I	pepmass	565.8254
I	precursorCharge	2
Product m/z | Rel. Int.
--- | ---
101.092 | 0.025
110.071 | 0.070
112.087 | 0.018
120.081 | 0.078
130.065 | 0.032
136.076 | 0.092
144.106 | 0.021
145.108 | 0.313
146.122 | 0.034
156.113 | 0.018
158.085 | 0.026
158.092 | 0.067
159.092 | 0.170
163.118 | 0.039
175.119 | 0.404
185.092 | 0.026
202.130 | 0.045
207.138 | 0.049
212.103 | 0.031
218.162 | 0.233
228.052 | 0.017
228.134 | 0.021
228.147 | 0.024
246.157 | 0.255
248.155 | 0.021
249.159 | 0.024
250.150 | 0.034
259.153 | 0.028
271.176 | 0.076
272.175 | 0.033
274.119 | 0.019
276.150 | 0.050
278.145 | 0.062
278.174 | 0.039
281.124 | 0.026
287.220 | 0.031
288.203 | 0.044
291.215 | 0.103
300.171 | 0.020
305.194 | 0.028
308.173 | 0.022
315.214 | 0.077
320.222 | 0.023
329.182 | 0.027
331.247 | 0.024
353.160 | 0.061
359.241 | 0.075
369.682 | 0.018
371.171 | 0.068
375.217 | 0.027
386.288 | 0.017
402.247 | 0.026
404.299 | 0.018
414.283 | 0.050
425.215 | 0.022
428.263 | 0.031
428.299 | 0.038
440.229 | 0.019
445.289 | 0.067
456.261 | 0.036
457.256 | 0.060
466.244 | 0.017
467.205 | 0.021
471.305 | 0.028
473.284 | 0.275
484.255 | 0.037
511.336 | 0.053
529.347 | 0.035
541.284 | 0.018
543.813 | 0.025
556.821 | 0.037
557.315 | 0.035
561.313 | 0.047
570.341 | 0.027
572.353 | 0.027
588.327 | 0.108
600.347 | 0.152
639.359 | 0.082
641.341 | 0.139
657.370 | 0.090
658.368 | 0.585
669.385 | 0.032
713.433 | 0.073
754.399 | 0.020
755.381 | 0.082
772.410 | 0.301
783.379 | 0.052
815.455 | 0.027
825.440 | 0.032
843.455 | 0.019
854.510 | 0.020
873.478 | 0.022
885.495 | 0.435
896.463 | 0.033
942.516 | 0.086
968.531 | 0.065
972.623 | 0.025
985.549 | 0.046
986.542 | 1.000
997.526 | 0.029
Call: (itraq4)-TLNPSWLR
Probability: 99%
Mods: an iTRAQ 4-plex tag on the N-terminus
Error: -0.3 ppm
Explained intensity: 56%
Bond coverage: 7 of 7
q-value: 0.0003
Protein: Mitochondrial potassium channel ATP-binding subunit (Abcb8, Q9CXJ4)
Taxon: Mus musculus
Measured neutral mass: 1129.636 Da
Residues the ladder does not order: none
Ions assigned:
y5	658.368
y7	885.495
y1	175.119
cleaved tag	145.108
y6	772.410
b3	473.284
b1	246.157
a1	218.162
imm(W)	159.092
y5-NH3	641.341
b5	657.370
b5-H2O	639.359
y6-NH3	755.381
y2-NH3	271.176
b2	359.241
int PSW	371.171
a3	445.289
y1-NH3	158.092
int PSW-H2O	353.160
y3-NH3	457.256
y4	561.313
y2	288.203
precursor-H2O++	556.821
int PSWL	484.255
b3-NH3	456.261
precursor-NH3++	557.315
int WL-CO	272.175
b6-H2O	825.440
int NP	212.103
b4	570.341
a6	815.455
int PS	185.092
a2	331.247
int LN	228.134
int WL	300.171
y6-H2O	754.399
b6	843.455
int SW	274.119
imm(R-NH3)	112.087

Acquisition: The material is from Mus musculus. Experimental condition: material: sperm; itraq mix: Cmtm4 knockout and wild type. Proteins were proteolysed with trypsin. Instrument = Q Exactive.